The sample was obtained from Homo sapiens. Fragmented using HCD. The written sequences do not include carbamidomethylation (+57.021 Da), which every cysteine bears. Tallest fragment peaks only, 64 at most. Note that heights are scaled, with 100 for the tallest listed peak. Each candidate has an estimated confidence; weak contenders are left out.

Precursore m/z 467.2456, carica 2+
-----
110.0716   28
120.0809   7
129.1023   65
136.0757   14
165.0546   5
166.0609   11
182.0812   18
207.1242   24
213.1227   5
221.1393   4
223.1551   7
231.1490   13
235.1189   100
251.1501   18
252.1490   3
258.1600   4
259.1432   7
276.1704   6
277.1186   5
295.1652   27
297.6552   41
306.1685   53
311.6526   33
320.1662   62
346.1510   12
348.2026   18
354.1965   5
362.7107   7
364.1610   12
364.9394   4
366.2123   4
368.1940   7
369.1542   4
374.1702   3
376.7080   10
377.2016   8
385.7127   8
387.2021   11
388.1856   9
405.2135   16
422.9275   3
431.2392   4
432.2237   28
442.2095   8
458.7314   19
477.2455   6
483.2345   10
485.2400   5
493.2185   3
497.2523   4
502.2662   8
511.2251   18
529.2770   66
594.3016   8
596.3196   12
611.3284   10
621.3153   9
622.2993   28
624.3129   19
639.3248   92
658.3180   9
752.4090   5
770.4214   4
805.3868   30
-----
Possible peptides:
* KFEPHLY, probability 0.99
Mods: none
Theoretical neutral mass: 932.4756 Da
Share of listed intensity explained: 70%
Cleavages seen: 6 of 6
Protein match: Synaptotagmin-17 (SYT17, Q9BSW7)
Residues: 156-162
Neutral mass: 932.477 Da
Order taken from the database: none
Labelled peaks: int PH (235.1189), b5 (639.3248), y4 (529.2770), b5^2 (320.1662), b5-17^2 (311.6526), y6 (805.3868), b5-17 (622.2993), imm. H (110.0716), y3 (432.2237), y2 (295.1652), int PH-28 (207.1242), precursor-17^2 (458.7314), int PHL (348.2026), y1 (182.0812), int HL (251.1501), b3 (405.2135), imm. Y (136.0757), int EPH-18 (346.1510), int EPH (364.1610), b3-18 (387.2021), a5 (611.3284), b6^2 (376.7080), b5-18 (621.3153), b3-17 (388.1856), y5 (658.3180), b4 (502.2662), b2-17 (259.1432), imm. F (120.0809), b6-17^2 (368.1940), int HL-28 (223.1551), b2 (276.1704), int EPHL (477.2455), b4-17 (485.2400), b6 (752.4090), int FE (277.1186), b2-18 (258.1600), int FEP (374.1702)